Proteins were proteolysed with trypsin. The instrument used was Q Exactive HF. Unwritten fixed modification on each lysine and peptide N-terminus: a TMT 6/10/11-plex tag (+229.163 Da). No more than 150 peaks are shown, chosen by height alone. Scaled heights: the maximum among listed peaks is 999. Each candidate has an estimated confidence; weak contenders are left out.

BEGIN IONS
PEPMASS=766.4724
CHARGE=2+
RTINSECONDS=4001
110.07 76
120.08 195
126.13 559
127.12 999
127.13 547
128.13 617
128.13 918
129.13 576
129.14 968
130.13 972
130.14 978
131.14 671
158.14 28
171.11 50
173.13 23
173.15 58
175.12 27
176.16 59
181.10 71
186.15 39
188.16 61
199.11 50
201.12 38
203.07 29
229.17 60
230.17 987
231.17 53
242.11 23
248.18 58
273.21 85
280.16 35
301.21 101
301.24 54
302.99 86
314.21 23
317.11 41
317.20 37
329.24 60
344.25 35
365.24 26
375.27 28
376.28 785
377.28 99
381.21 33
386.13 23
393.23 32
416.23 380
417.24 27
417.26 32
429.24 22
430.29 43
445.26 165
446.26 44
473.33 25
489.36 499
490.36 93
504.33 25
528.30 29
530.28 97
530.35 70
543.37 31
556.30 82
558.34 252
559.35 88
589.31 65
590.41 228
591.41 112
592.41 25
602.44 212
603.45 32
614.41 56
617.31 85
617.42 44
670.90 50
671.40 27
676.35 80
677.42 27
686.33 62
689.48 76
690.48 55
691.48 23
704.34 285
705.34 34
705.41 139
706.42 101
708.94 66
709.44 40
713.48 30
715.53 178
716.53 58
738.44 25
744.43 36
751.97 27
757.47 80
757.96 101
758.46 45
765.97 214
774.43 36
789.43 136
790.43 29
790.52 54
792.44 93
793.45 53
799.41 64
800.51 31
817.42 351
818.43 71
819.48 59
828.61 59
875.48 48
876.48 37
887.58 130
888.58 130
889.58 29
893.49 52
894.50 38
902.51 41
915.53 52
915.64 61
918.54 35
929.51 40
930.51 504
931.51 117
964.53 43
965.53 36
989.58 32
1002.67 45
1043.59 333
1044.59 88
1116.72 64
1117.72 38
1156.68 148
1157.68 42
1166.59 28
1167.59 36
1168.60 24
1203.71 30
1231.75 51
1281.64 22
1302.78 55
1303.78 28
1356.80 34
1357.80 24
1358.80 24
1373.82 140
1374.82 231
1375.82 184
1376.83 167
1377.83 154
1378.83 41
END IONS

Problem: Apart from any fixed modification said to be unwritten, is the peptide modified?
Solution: No, there is none to report.

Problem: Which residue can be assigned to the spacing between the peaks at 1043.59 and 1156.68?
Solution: A residue mass of 113.08, that of leucine or isoleucine (L/I), matches the observed gap of 113.09.

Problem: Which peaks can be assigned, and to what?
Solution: reporter ion 126.13 | reporter ion 127.12 | reporter ion 127.13 | reporter ion 128.13 | reporter ion 128.13 | reporter ion 129.13 | reporter ion 129.14 | reporter ion 130.13 | reporter ion 130.14 | reporter ion 131.14 | internal-SI-CO 173.13 | internal-SI 201.12 | whole tag 230.17 | whole tag iso1 231.17 | a_1+ 273.21 | b_1+ 301.21 | internal-SIL 314.21 | internal-DNS 317.11 | y_1+ 376.28 | y_1+ iso1 377.28 | b_2+ 416.23 | b_2+ iso1 417.24 | y_2+ 489.36 | y_2+ iso1 490.36 | b_3+ 530.28 | a_4+ 589.31 | y_3+ 602.44 | y_3+ iso1 603.45 | b_4+ 617.31 | a_5+ 676.35 | b_5-H2O+ 686.33 | b_5+ 704.34 | b_5+ iso1 705.34 | y_4+ 715.53 | y_4+ iso1 716.53 | precursor-H2O++ 757.47 | precursor-NH3++ 757.96 | precursor-NH3++ iso1 758.46 | a_6+ 789.43 | a_6+ iso1 790.43 | b_6-H2O+ 799.41 | b_6+ 817.42 | b_6+ iso1 818.43 | y_5+ 828.61 | a_7+ 902.51 | y_6+ 915.64 | b_7+ 930.51 | b_7+ iso1 931.51 | y_7+ 1002.67 | b_8+ 1043.59 | b_8+ iso1 1044.59 | y_8+ 1116.72 | y_8+ iso1 1117.72 | b_9+ 1156.68 | b_9+ iso1 1157.68 | y_9+ 1231.75

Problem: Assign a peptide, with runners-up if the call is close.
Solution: ADNSSILIIK [99%]
Probable second peptide in the scan: SQIFSTASDNQPTVTIK, 3+, precursor 765.75. Ions: b_2+ 445.26 | b_3+ 558.34 | y_3+ 590.41 | y_4+ 689.48 | b_4+ 705.41 | y_5+ 790.52 | b_5+ 792.44 | y_6+ 887.58 | b_6+ 893.49 | b_7+ 964.53 | b_9+ 1166.59